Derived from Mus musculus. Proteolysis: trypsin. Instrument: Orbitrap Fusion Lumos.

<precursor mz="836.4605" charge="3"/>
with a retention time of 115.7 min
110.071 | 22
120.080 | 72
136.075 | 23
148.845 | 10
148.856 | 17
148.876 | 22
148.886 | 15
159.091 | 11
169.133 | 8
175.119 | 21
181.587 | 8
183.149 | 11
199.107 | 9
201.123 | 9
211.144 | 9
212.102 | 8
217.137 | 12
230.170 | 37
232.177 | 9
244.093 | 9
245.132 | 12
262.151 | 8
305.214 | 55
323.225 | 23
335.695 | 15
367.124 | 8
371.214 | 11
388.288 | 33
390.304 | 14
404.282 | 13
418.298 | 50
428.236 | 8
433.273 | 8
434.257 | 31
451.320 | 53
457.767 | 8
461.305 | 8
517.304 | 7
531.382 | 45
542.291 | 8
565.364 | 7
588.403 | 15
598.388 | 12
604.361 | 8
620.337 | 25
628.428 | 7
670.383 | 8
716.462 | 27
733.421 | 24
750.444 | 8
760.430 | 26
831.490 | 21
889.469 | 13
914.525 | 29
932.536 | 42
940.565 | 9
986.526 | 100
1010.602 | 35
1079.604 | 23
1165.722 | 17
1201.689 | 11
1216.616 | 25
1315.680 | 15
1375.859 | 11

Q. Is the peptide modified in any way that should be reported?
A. Yes. On the peptide: a TMTpro tag on the N-terminus.

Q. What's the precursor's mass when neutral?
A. The calculation (m/z − 1.00728) × 3 returns 2506.360 Da.

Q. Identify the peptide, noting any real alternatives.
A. (tmtpro)-LLGQDTFLVTEPEAGGLLSSR
Conf.: almost certain, 99%

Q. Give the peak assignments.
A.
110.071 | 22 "none"
120.080 | 72 "immonium F"
136.075 | 23 "none"
148.845 | 10 "none"
148.856 | 17 "none"
148.876 | 22 "none"
148.886 | 15 "none"
159.091 | 11 "none"
169.133 | 8 "none"
175.119 | 21 "y1"
181.587 | 8 "none"
183.149 | 11 "none"
199.107 | 9 "none"
201.123 | 9 "int. VT"
211.144 | 9 "none"
212.102 | 8 "none"
217.137 | 12 "none"
230.170 | 37 "none"
232.177 | 9 "none"
244.093 | 9 "int. QD"
245.132 | 12 "none"
262.151 | 8 "y2"
305.214 | 55 "cleaved tag"
323.225 | 23 "none"
335.695 | 15 "none"
367.124 | 8 "none"
371.214 | 11 "none"
388.288 | 33 "none"
390.304 | 14 "a1"
404.282 | 13 "none"
418.298 | 50 "b1"
428.236 | 8 "none"
433.273 | 8 "none"
434.257 | 31 "none"
451.320 | 53 "none"
457.767 | 8 "none"
461.305 | 8 "none"
517.304 | 7 "none"
531.382 | 45 "b2"
542.291 | 8 "none"
565.364 | 7 "none"
588.403 | 15 "b3"
598.388 | 12 "none"
604.361 | 8 "none"
620.337 | 25 "none"
628.428 | 7 "none"
670.383 | 8 "none"
716.462 | 27 "b4"
733.421 | 24 "none"
750.444 | 8 "none"
760.430 | 26 "y8"
831.490 | 21 "b5"
889.469 | 13 "y9"
914.525 | 29 "b6-H2O"
932.536 | 42 "b6"
940.565 | 9 "none"
986.526 | 100 "y10"
1010.602 | 35 "none"
1079.604 | 23 "b7"
1165.722 | 17 "none"
1201.689 | 11 "none"
1216.616 | 25 "y12"
1315.680 | 15 "y13"
1375.859 | 11 "none"

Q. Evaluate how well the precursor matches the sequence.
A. The theoretical m/z is 836.4607, which gives an error of -0.3 ppm.

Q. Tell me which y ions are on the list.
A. y1, y2, y8, y9, y10, y12 and y13.

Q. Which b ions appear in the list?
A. b1, b2, b3, b4, b5, b6 and b7.

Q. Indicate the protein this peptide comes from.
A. Rho guanine nucleotide exchange factor 25 (Arhgef25, Q9CWR0), residues 394 to 414.